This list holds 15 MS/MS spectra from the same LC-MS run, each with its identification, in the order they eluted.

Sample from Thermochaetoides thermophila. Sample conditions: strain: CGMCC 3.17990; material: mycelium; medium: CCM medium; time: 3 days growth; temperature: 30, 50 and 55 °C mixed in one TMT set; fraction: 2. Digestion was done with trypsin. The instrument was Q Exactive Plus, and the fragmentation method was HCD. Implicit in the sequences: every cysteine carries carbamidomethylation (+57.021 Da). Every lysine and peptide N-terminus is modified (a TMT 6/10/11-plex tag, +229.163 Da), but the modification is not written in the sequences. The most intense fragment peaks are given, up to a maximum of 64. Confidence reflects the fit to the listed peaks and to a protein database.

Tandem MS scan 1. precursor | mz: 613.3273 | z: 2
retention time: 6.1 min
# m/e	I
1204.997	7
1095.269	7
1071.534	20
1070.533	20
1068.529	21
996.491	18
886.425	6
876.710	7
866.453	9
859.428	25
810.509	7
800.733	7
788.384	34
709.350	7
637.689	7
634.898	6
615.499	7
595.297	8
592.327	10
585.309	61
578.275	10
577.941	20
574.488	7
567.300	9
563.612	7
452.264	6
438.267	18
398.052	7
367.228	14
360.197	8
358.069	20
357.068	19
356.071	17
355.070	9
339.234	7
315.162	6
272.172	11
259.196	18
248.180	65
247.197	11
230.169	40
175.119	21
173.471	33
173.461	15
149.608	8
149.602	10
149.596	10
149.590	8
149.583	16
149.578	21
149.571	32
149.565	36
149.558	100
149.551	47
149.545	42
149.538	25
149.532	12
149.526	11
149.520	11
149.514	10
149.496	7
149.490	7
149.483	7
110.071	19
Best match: HAPTTEGQR
Chance of being right: 90%
PTMs: only the fixed ones
Mass error: -1.1 ppm
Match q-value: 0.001
What each peak is: 175.12 -> y1, 360.20 -> y3, 788.38 -> y7, 859.43 -> y8, 367.23 -> b1, 438.27 -> b2, 866.45 -> b6, 339.23 -> a1, 110.07 -> H immonium, 230.17 -> intact tag

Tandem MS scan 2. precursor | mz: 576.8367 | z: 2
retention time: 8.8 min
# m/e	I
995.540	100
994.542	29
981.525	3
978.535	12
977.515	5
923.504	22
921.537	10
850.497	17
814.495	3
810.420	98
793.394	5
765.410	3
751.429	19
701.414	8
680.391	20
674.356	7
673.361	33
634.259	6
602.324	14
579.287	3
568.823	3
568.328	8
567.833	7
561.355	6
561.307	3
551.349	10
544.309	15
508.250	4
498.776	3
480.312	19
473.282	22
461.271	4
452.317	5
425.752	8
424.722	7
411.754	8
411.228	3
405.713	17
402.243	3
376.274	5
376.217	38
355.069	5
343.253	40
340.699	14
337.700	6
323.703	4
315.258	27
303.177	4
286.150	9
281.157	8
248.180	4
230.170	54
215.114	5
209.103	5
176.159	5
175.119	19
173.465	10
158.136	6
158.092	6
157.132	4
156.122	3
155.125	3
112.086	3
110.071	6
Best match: IHAEAVAGR
Chance of being right: 99%
PTMs: only the fixed ones
Mass error: -2.2 ppm
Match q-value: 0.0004
What each peak is: 175.12 -> y1, 303.18 -> y3, 402.24 -> y4, 473.28 -> y5, 602.32 -> y6, 673.36 -> y7, 810.42 -> y8, 405.71 -> y8++, 343.25 -> b1, 480.31 -> b2, 551.35 -> b3, 680.39 -> b4, 340.70 -> b4++, 751.43 -> b5, 376.22 -> b5++, 850.50 -> b6, 425.75 -> b6++, 921.54 -> b7, 461.27 -> b7++, 158.09 -> y1-NH3, 215.11 -> y2-NH3, 286.15 -> y3-NH3, 793.39 -> y8-NH3, 315.26 -> a1, 452.32 -> a2, 567.83 -> precursor-H2O++, 568.33 -> precursor-NH3++, 209.10 -> internal HA, 110.07 -> H immonium, 112.09 -> R-NH3 immonium, 230.17 -> intact tag

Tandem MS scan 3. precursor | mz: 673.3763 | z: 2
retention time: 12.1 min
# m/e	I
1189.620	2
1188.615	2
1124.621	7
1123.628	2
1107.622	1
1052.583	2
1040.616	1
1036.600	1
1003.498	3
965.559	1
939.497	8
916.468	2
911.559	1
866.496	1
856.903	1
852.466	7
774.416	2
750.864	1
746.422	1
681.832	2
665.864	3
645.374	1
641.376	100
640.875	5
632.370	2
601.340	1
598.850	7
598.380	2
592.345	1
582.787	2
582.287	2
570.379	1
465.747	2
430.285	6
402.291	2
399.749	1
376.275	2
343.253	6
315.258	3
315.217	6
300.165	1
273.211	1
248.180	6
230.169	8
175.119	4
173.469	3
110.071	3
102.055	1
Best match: LSPAM(ox)QGVAAR
Chance of being right: 90%
PTMs: oxidation on M5
Mass error: -0.5 ppm
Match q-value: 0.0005
What each peak is: 175.12 -> y1, 601.34 -> y6, 916.47 -> y9, 1003.50 -> y10, 343.25 -> b1, 430.29 -> b2, 598.38 -> b4, 300.17 -> y3-NH3, 852.47 -> y9-CH4SO, 939.50 -> y10-CH4SO, 866.50 -> b7-CH4SO, 965.56 -> b8-CH4SO, 1036.60 -> b9-CH4SO, 315.26 -> a1, 402.29 -> a2, 570.38 -> a4, 641.38 -> precursor-CH4SO++, 230.17 -> intact tag

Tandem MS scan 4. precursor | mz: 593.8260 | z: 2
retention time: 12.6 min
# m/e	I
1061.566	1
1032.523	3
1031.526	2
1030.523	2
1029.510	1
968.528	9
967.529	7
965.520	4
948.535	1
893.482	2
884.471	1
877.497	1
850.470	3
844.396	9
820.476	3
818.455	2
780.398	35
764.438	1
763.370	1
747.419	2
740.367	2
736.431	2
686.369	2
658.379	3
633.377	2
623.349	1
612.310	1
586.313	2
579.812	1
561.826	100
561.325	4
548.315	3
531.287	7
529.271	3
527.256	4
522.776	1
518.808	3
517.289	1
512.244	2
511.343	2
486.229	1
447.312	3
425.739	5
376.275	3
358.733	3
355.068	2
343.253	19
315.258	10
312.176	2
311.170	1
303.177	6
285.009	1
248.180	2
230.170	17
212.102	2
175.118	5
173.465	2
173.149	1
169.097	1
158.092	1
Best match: LPAM(ox)PEGAR
Chance of being right: 99%
PTMs: oxidation on M4
Mass error: -0.4 ppm
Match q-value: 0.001
What each peak is: 175.12 -> y1, 303.18 -> y3, 529.27 -> y5, 844.40 -> y8, 343.25 -> b1, 511.34 -> b3, 658.38 -> b4, 884.47 -> b6, 158.09 -> y1-NH3, 512.24 -> y5-NH3, 612.31 -> y6-CH4SO, 780.40 -> y8-CH4SO, 820.48 -> b6-CH4SO, 877.50 -> b7-CH4SO, 948.54 -> b8-CH4SO, 315.26 -> a1, 561.83 -> precursor-CH4SO++, 230.17 -> intact tag

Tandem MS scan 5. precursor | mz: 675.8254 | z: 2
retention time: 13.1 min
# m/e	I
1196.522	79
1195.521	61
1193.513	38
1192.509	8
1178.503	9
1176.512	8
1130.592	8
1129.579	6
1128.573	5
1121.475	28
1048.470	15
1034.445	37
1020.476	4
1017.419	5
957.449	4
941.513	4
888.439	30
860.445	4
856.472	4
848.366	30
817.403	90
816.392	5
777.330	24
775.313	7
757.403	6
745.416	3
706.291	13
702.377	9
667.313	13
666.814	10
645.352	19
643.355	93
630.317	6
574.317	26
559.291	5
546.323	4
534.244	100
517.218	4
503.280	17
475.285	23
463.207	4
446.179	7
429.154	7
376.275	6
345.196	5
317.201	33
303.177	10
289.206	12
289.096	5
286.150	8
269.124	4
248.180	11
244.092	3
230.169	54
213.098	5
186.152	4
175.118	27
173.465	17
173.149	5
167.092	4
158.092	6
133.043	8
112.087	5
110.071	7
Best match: SWAAGDACQR
Chance of being right: 99%
PTMs: only the fixed ones
Mass error: +1.0 ppm
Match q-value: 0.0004
What each peak is: 175.12 -> y1, 303.18 -> y2, 463.21 -> y3, 534.24 -> y4, 706.29 -> y6, 777.33 -> y7, 848.37 -> y8, 1034.45 -> y9, 317.20 -> b1, 503.28 -> b2, 574.32 -> b3, 645.35 -> b4, 702.38 -> b5, 817.40 -> b6, 888.44 -> b7, 1048.47 -> b8, 158.09 -> y1-NH3, 286.15 -> y2-NH3, 446.18 -> y3-NH3, 517.22 -> y4-NH3, 1017.42 -> y9-NH3, 289.21 -> a1, 475.29 -> a2, 546.32 -> a3, 860.45 -> a7, 1020.48 -> a8, 666.81 -> precursor-H2O++, 667.31 -> precursor-NH3++, 244.09 -> internal AGD, 289.10 -> internal CQ, 112.09 -> R-NH3 immonium, 133.04 -> C(cam) immonium, 230.17 -> intact tag

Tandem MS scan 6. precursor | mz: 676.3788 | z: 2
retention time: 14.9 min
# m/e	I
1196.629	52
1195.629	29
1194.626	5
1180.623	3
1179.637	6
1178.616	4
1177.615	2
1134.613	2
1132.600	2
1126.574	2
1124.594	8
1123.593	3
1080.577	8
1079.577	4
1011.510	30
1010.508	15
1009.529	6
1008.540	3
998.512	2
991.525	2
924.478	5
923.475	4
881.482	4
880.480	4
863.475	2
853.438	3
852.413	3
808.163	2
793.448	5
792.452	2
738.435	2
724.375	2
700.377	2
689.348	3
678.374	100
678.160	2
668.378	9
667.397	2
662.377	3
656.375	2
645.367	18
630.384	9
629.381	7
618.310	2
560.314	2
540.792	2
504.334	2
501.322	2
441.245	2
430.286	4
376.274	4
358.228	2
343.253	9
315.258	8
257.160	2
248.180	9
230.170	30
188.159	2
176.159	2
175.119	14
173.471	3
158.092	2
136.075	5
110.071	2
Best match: ISAQYSQAVR
Chance of being right: 90%
PTMs: only the fixed ones
Mass error: -2.1 ppm
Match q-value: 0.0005
What each peak is: 175.12 -> y1, 560.31 -> y5, 343.25 -> b1, 430.29 -> b2, 501.32 -> b3, 629.38 -> b4, 158.09 -> y1-NH3, 257.16 -> y2-NH3, 315.26 -> a1, 136.08 -> Y immonium, 230.17 -> intact tag

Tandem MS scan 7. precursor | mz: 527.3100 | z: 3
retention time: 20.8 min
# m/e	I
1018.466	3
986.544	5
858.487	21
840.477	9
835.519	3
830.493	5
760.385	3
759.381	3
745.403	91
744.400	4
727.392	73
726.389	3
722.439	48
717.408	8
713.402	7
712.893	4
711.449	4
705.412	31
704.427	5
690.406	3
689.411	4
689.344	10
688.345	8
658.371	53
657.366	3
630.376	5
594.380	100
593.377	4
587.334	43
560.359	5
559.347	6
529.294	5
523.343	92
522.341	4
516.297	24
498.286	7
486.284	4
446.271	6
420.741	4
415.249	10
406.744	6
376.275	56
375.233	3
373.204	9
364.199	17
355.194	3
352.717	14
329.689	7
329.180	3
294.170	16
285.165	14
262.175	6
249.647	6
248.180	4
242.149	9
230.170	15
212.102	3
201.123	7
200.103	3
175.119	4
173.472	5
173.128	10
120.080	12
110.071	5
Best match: GQTAASLQAFK
Chance of being right: 99%
PTMs: only the fixed ones
Mass error: -3.4 ppm
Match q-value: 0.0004
What each peak is: 376.28 -> y1, 523.34 -> y2, 262.18 -> y2++, 594.38 -> y3, 722.44 -> y4, 835.52 -> y5, 415.25 -> b2, 516.30 -> b3, 587.33 -> b4, 658.37 -> b5, 745.40 -> b6, 858.49 -> b7, 986.54 -> b8, 704.43 -> y4-H2O, 705.41 -> y4-NH3, 498.29 -> b3-H2O, 727.39 -> b6-H2O, 840.48 -> b7-H2O, 630.38 -> a5, 717.41 -> a6, 830.49 -> a7, 173.13 -> internal SL-CO, 200.10 -> internal QA, 201.12 -> internal SL, 242.15 -> internal LQ, 329.18 -> internal SLQ, 120.08 -> F immonium, 230.17 -> intact tag
Probable second peptide in the scan: GGAASDAEEIASLR [z=3] - 175.12 -> y1, 375.23 -> y3, 446.27 -> y4, 486.28 -> b4, 688.35 -> b6, 759.38 -> b7

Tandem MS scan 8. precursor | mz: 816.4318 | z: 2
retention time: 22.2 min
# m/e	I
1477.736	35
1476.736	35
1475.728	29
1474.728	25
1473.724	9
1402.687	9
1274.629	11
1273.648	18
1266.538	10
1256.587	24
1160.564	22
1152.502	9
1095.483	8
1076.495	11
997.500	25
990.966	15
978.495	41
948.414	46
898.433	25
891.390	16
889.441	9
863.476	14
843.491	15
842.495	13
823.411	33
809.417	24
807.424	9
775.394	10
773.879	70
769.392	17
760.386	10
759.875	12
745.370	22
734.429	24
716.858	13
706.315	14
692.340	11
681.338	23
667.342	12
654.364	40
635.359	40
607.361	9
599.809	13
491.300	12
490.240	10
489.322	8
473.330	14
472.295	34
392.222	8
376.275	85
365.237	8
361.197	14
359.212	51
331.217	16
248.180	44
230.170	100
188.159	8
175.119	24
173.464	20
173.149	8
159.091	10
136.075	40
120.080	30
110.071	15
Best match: ELYVEDYDK
Chance of being right: 99%
PTMs: only the fixed ones
Mass error: -0.3 ppm
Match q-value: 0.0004
What each peak is: 376.28 -> y1, 491.30 -> y2, 654.36 -> y3, 769.39 -> y4, 898.43 -> y5, 997.50 -> y6, 1160.56 -> y7, 1273.65 -> y8, 359.21 -> b1, 472.30 -> b2, 635.36 -> b3, 734.43 -> b4, 863.48 -> b5, 978.50 -> b6, 1256.59 -> b8, 331.22 -> a1, 607.36 -> a3, 807.42 -> precursor-H2O++, 136.08 -> Y immonium, 230.17 -> intact tag

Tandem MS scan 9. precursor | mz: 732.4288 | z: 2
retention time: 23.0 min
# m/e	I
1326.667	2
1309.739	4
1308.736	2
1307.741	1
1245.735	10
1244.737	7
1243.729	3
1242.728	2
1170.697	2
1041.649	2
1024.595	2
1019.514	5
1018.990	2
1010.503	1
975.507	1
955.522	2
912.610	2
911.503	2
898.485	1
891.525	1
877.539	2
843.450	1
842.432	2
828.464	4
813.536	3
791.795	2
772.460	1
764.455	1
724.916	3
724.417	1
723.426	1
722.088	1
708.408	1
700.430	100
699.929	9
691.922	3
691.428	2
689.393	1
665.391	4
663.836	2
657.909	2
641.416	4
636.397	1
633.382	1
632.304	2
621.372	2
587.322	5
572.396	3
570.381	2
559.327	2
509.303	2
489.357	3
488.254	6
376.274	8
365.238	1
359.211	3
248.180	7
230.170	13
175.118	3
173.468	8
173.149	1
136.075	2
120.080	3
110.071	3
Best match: EEVLQM(ox)LK
Chance of being right: 90%
PTMs: oxidation on M6
Mass error: -2.8 ppm
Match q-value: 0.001
What each peak is: 376.27 -> y1, 489.36 -> y2, 636.40 -> y3, 764.46 -> y4, 877.54 -> y5, 359.21 -> b1, 488.25 -> b2, 587.32 -> b3, 828.46 -> b5, 975.51 -> b6, 572.40 -> y3-CH4SO, 813.54 -> y5-CH4SO, 912.61 -> y6-CH4SO, 1041.65 -> y7-CH4SO, 911.50 -> b6-CH4SO, 559.33 -> a3, 700.43 -> precursor-CH4SO++, 723.43 -> precursor-H2O++, 230.17 -> intact tag
Probable second peptide in the scan: NQCPLIFPASQSSTGK [z=3] - 621.37 -> y4, 632.30 -> b3, 708.41 -> y5, 842.43 -> b5, 955.52 -> b6

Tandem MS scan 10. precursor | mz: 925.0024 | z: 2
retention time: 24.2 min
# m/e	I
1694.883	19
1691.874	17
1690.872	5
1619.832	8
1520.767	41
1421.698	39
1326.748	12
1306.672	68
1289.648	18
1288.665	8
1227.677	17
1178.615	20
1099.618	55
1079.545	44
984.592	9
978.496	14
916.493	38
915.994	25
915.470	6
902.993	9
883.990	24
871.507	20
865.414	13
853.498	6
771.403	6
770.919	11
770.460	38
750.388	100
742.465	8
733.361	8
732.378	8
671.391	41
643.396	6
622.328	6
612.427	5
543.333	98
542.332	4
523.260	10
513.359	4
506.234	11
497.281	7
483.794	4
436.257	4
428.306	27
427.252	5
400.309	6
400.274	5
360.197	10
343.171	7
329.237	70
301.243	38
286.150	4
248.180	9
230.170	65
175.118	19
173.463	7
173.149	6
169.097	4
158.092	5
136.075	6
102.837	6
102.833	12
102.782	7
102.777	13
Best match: VVDQVTLDQVYGGAR
Chance of being right: 99%
PTMs: only the fixed ones
Mass error: -2.3 ppm
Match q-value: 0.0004
What each peak is: 175.12 -> y1, 360.20 -> y4, 523.26 -> y5, 622.33 -> y6, 750.39 -> y7, 865.41 -> y8, 978.50 -> y9, 1079.55 -> y10, 1178.62 -> y11, 1306.67 -> y12, 1421.70 -> y13, 1520.77 -> y14, 329.24 -> b1, 428.31 -> b2, 543.33 -> b3, 671.39 -> b4, 770.46 -> b5, 871.51 -> b6, 984.59 -> b7, 1099.62 -> b8, 1227.68 -> b9, 1326.75 -> b10, 158.09 -> y1-NH3, 286.15 -> y3-NH3, 343.17 -> y4-NH3, 506.23 -> y5-NH3, 733.36 -> y7-NH3, 1288.67 -> y12-H2O, 1289.65 -> y12-NH3, 853.50 -> b6-H2O, 301.24 -> a1, 400.31 -> a2, 643.40 -> a4, 742.47 -> a5, 915.99 -> precursor-H2O++, 916.49 -> precursor-NH3++, 136.08 -> Y immonium, 230.17 -> intact tag

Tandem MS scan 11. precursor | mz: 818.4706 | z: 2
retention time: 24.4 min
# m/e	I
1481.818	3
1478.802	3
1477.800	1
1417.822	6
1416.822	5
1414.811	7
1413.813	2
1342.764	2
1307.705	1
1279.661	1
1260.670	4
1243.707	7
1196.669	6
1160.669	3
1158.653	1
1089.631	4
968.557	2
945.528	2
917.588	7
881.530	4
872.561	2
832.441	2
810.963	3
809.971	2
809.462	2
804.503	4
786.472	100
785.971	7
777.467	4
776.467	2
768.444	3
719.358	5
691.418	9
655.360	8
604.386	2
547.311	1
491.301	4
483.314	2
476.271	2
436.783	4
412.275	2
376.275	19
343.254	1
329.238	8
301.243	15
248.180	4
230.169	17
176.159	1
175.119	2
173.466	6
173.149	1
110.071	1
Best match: VM(ox)AGDIISIDK
Chance of being right: 99%
PTMs: oxidation on M2
Mass error: -3.2 ppm
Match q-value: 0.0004
What each peak is: 376.28 -> y1, 491.30 -> y2, 604.39 -> y3, 691.42 -> y4, 804.50 -> y5, 917.59 -> y6, 1089.63 -> y8, 1160.67 -> y9, 1307.71 -> y10, 329.24 -> b1, 476.27 -> b2, 547.31 -> b3, 719.36 -> b5, 832.44 -> b6, 945.53 -> b7, 1260.67 -> b10, 1243.71 -> y10-CH4SO, 412.28 -> b2-CH4SO, 483.31 -> b3-CH4SO, 655.36 -> b5-CH4SO, 768.44 -> b6-CH4SO, 881.53 -> b7-CH4SO, 968.56 -> b8-CH4SO, 1196.67 -> b10-CH4SO, 301.24 -> a1, 786.47 -> precursor-CH4SO++, 809.46 -> precursor-H2O++, 230.17 -> intact tag, 809.97 -> precursor-H2O++ 13C

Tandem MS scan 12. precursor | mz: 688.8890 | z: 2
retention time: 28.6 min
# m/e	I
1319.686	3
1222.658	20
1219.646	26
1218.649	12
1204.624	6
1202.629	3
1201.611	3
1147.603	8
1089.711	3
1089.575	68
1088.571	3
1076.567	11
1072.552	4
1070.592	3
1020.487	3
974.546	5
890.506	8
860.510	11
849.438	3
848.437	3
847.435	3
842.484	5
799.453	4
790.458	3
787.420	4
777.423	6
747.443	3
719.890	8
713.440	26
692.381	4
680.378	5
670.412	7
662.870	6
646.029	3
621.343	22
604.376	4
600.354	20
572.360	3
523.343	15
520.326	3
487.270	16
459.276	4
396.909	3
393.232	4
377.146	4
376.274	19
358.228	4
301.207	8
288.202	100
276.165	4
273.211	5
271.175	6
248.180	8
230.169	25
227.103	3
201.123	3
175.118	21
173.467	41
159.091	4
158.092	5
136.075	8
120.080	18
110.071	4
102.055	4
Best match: AGEILFNDLR
Chance of being right: 99%
PTMs: only the fixed ones
Mass error: -2.0 ppm
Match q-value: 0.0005
What each peak is: 175.12 -> y1, 288.20 -> y2, 777.42 -> y6, 890.51 -> y7, 1076.57 -> y9, 301.21 -> b1, 358.23 -> b2, 487.27 -> b3, 600.35 -> b4, 713.44 -> b5, 860.51 -> b6, 974.55 -> b7, 1089.58 -> b8, 158.09 -> y1-NH3, 271.18 -> y2-NH3, 1072.55 -> b8-NH3, 273.21 -> a1, 459.28 -> a3, 572.36 -> a4, 680.38 -> precursor-NH3++, 377.15 -> internal FND, 102.06 -> E immonium, 120.08 -> F immonium, 230.17 -> intact tag

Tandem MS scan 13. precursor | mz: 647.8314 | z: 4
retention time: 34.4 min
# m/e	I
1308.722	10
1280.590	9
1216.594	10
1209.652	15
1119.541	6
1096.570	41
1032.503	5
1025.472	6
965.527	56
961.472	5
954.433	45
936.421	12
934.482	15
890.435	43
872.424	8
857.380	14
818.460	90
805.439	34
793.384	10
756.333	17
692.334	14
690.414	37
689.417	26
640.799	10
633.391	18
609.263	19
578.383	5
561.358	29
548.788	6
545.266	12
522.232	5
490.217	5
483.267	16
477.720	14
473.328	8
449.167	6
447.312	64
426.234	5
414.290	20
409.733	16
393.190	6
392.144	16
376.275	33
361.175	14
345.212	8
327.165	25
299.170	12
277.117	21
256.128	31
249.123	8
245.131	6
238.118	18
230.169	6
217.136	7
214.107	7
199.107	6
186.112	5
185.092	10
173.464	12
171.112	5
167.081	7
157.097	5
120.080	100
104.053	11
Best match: LAFQEFMIVPSAAPTFSEAM(ox)R
Chance of being right: 99%
PTMs: oxidation on M20
Mass error: -2.0 ppm
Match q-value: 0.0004
What each peak is: 393.19 -> y3, 522.23 -> y4, 609.26 -> y5, 756.33 -> y6, 857.38 -> y7, 954.43 -> y8, 477.72 -> y8++, 1025.47 -> y9, 1280.59 -> y12, 640.80 -> y12++, 414.29 -> b2, 561.36 -> b3, 689.42 -> b4, 818.46 -> b5, 965.53 -> b6, 1096.57 -> b7, 1209.65 -> b8, 1308.72 -> b9, 545.27 -> y5-CH4SO, 692.33 -> y6-CH4SO, 793.38 -> y7-CH4SO, 890.44 -> y8-CH4SO, 936.42 -> y8-H2O, 961.47 -> y9-CH4SO, 1032.50 -> y10-CH4SO, 1119.54 -> y11-CH4SO, 1216.59 -> y12-CH4SO, 157.10 -> internal PS-CO, 167.08 -> internal PS-H2O, 171.11 -> internal PT-CO, 185.09 -> internal PS, 199.11 -> internal PT, 217.14 -> internal MI-CO, 238.12 -> internal PSA-H2O, 245.13 -> internal MI, 249.12 -> internal TF, 256.13 -> internal PSA, 277.12 -> internal EF, 327.17 -> internal PSAA, 104.05 -> M immonium, 120.08 -> F immonium, 230.17 -> intact tag

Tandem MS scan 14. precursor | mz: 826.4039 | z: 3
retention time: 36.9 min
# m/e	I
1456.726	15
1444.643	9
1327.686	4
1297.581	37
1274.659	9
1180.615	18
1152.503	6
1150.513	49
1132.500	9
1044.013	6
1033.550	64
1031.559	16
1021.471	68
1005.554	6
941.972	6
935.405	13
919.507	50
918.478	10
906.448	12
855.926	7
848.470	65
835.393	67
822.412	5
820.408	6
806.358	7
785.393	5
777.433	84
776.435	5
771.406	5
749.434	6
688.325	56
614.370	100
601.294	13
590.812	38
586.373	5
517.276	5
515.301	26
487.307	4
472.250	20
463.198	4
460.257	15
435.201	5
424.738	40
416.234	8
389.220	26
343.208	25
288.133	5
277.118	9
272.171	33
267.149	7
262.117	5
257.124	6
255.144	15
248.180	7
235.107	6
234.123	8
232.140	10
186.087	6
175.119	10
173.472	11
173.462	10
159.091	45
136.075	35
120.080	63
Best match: GEVVYAANFFEWFSEEAPR
Chance of being right: 99%
PTMs: only the fixed ones
Mass error: -0.1 ppm
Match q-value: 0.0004
What each peak is: 175.12 -> y1, 272.17 -> y2, 343.21 -> y3, 472.25 -> y4, 601.29 -> y5, 688.33 -> y6, 835.39 -> y7, 1021.47 -> y8, 1150.51 -> y9, 1297.58 -> y10, 1444.64 -> y11, 416.23 -> b2, 515.30 -> b3, 614.37 -> b4, 777.43 -> b5, 848.47 -> b6, 919.51 -> b7, 1033.55 -> b8, 1180.62 -> b9, 1327.69 -> b10, 1456.73 -> b11, 255.14 -> y2-NH3, 1132.50 -> y9-H2O, 806.36 -> y13-H2O++, 487.31 -> a3, 586.37 -> a4, 749.43 -> a5, 1005.55 -> a8, 186.09 -> internal AN, 234.12 -> internal NF-CO, 235.11 -> internal YA, 257.12 -> internal AAN, 262.12 -> internal NF, 277.12 -> internal FE, 463.20 -> internal FEW, 120.08 -> F immonium, 136.08 -> Y immonium, 159.09 -> W immonium

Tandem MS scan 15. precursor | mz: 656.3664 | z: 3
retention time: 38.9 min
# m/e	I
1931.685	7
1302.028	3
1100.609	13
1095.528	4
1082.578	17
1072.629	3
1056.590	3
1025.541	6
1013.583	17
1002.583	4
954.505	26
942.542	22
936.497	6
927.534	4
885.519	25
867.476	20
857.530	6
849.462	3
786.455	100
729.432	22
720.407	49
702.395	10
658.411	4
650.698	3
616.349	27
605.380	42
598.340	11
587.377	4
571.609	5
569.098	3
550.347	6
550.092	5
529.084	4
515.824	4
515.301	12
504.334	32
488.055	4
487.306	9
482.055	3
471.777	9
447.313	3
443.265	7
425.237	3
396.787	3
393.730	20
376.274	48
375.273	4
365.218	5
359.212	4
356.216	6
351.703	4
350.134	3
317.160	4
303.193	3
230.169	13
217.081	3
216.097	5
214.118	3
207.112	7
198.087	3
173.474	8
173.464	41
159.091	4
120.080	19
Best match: EGVTLGVGASFDTQK
Chance of being right: 99%
PTMs: only the fixed ones
Mass error: -0.2 ppm
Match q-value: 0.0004
What each peak is: 376.27 -> y1, 504.33 -> y2, 605.38 -> y3, 303.19 -> y3++, 720.41 -> y4, 867.48 -> y5, 954.51 -> y6, 1025.54 -> y7, 359.21 -> b1, 515.30 -> b3, 616.35 -> b4, 729.43 -> b5, 786.46 -> b6, 885.52 -> b7, 942.54 -> b8, 1013.58 -> b9, 1100.61 -> b10, 587.38 -> y3-H2O, 702.40 -> y4-H2O, 351.70 -> y4-H2O++, 849.46 -> y5-H2O, 425.24 -> y5-H2O++, 936.50 -> y6-H2O, 598.34 -> b4-H2O, 487.31 -> a3, 857.53 -> a7, 198.09 -> internal GAS-H2O, 214.12 -> internal GVG, 216.10 -> internal GAS, 217.08 -> internal DT, 350.13 -> internal SFD, 120.08 -> F immonium, 230.17 -> intact tag